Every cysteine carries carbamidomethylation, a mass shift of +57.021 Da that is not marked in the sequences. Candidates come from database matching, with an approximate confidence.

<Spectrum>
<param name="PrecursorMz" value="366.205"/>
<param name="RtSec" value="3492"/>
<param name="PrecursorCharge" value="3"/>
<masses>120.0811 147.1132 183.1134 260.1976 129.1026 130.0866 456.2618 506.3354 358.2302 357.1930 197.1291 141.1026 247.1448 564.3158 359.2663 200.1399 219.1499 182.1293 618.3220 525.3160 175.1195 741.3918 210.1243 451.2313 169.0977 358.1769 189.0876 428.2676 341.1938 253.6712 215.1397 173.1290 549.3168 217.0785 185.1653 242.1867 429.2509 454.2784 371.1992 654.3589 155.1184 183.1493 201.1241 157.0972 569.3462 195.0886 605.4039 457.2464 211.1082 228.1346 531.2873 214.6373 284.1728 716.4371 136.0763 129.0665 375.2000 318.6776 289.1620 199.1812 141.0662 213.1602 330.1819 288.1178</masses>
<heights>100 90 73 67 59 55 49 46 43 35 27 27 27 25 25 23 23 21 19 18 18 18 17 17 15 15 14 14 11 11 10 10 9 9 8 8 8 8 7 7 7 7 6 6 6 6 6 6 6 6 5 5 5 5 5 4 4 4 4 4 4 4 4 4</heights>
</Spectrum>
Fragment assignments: y1 = 147.1132 | y1-18 = 129.1026 | y1-17 = 130.0866 | y5 = 525.3160 | y7 = 741.3918 | y3 = 341.1938 | a2 = 215.1397 | y4 = 454.2784 | y7^2 = 371.1992 | y6 = 654.3589 | y2 = 284.1728 | y6-18^2 = 318.6776
Sequence: ELLSEALGHK
Match confidence: 99%
Chemical formula: C48H81N13O16
Calculated mass: 1095.5924 Da
Share of listed intensity explained: 24%
Bonds covered: 7 of 9
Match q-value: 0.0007
Neutral mass: 1095.593 Da

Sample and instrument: The sample was taken from Bombyx mori. The peptides come from proteins digested with trypsin. Acquisition details: instrument Orbitrap Exploris 480, fragmentation HCD.